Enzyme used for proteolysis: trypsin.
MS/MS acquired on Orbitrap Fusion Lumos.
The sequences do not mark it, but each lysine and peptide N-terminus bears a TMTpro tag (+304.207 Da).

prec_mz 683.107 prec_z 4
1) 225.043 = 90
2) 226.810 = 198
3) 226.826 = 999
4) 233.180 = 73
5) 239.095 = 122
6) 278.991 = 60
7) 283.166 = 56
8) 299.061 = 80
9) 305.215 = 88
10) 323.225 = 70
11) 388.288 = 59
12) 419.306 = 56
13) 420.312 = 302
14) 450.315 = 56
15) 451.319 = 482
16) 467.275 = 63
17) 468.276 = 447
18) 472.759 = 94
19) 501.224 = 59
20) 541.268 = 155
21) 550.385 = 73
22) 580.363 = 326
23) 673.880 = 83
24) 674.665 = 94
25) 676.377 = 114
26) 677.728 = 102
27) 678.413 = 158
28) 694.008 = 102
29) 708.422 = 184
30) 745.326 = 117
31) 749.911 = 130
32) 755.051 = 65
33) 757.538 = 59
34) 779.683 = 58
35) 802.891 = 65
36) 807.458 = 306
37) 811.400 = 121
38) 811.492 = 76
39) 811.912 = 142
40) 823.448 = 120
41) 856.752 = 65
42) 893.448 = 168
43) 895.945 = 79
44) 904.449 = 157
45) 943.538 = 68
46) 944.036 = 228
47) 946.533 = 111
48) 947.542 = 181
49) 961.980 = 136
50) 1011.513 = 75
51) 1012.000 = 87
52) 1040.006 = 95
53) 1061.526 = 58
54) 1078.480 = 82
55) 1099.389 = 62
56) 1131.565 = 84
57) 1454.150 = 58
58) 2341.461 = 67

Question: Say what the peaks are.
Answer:
  451.319 y1 +K
  580.363 y2 +E
  708.422 y4 +GA
  823.448 y5 +D
  811.912 y12++
  893.448 y13++ +Y
  961.980 y14++ +H
  1131.565 y17++ +PIE
  468.276 b1 +Y
  678.413 b3 +PI
  807.458 b4 +E
  472.759 b5++ +H
  811.400 b10++
  541.268 b10+++
  904.449 b12++ +VS
  674.665 b14+++ +VD
  1040.006 b15++ +G
  802.891 b10-NH3++
  895.945 b12-NH3++
  305.215 cleaved tag

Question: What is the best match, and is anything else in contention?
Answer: YPIEHYENRDVSVDGAEK (99%)